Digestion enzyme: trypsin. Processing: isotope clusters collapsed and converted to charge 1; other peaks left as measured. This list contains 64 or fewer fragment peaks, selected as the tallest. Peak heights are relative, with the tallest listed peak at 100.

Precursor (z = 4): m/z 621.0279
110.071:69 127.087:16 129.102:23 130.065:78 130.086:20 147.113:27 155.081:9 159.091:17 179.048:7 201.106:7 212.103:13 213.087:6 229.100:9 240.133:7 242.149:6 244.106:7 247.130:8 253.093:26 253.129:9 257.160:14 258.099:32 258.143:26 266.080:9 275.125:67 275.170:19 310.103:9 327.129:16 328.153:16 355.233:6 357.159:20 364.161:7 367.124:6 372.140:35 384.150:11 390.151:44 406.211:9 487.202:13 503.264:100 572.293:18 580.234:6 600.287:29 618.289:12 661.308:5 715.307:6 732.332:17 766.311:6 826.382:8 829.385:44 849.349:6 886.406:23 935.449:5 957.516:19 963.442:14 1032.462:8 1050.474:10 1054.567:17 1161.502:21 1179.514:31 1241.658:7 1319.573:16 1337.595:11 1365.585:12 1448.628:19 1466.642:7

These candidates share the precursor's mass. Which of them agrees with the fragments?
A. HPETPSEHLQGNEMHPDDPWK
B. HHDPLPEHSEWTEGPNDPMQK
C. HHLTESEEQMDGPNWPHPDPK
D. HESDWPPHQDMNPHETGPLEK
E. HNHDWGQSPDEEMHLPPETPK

B - HHDPLPEHSEWTEGPNDPMQK. The counts of b and y ions that match are 2 for A, 19 for B, 3 for C, 2 for D and 1 for E.

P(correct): 0.99
Ion assignments: y4+ (503.264), immonium H (110.071), b2+ (275.125), b3+ (390.151), y7+ (829.385), b3-H2O+ (372.140), b10+ (1179.514), b5+ (600.287), y1+ (147.113), internal-HD (253.093), y2-NH3+ (258.143), y1-H2O+ (129.102), y8+ (886.406), b10-H2O+ (1161.502), internal-PMQ (357.159), y1-NH3+ (130.086), b12-H2O+ (1448.628), y2+ (275.170), a5+ (572.293), y6+ (732.332), immonium W (159.091), internal-GP-CO (127.087), internal-PND (327.129), y2-H2O+ (257.160), b8+ (963.442), b4+ (487.202), internal-PN (212.103), y5+ (618.289), b11+ (1365.585), internal-GPND (384.150), a11+ (1337.595), b9+ (1050.474), internal-PM (229.100), y3+ (406.211), internal-GP (155.081), b7+ (826.382), a2+ (247.130), b9-H2O+ (1032.462), b12+ (1466.642), b4++ (244.106), internal-PM-CO (201.106), internal-PEH (364.161), internal-PEHSE (580.234), y6-NH3+ (715.307), internal-PEHSEW (766.311), internal-DP (213.087), a8+ (935.449)